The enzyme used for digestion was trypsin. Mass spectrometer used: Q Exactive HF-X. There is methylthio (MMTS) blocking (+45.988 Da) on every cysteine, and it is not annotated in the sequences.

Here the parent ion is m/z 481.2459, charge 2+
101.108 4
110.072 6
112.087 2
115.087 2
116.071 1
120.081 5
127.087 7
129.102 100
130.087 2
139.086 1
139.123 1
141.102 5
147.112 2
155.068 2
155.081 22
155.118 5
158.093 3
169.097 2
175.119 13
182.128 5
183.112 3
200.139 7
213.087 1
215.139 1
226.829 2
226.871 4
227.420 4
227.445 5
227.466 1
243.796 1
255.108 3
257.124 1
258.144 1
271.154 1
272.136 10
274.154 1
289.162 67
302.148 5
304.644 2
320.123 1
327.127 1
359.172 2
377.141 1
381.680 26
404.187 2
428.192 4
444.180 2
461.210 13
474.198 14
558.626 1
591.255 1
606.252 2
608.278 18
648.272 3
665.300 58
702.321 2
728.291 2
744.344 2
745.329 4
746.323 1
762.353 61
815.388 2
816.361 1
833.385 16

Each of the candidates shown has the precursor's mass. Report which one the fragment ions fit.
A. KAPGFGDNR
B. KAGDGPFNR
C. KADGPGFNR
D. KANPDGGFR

Option: A; peptide: KAPGFGDNR. In terms of matched b and y ions, the counts are 11 for A, 6 for B, 6 for C and 5 for D.

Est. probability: 99%
Assignments:
175.119 → y(1)
289.162 → y(2)
404.187 → y(3)
461.210 → y(4)
608.278 → y(5)
304.644 → y(5)++
665.300 → y(6)
762.353 → y(7)
381.680 → y(7)++
833.385 → y(8)
200.139 → b(2)
158.093 → y(1)-NH3
272.136 → y(2)-NH3
444.180 → y(4)-NH3
591.255 → y(5)-NH3
648.272 → y(6)-NH3
744.344 → y(7)-H2O
745.329 → y(7)-NH3
816.361 → y(8)-NH3
182.128 → b(2)-H2O
183.112 → b(2)-NH3
169.097 → b(4)-NH3++
101.108 → a(1)
127.087 → PG-CO internal
155.081 → PG internal
302.148 → PGF internal
320.123 → FGD internal
359.172 → PGFG internal
474.198 → PGFGD internal
112.087 → Imm-R-NH3
120.081 → Imm-F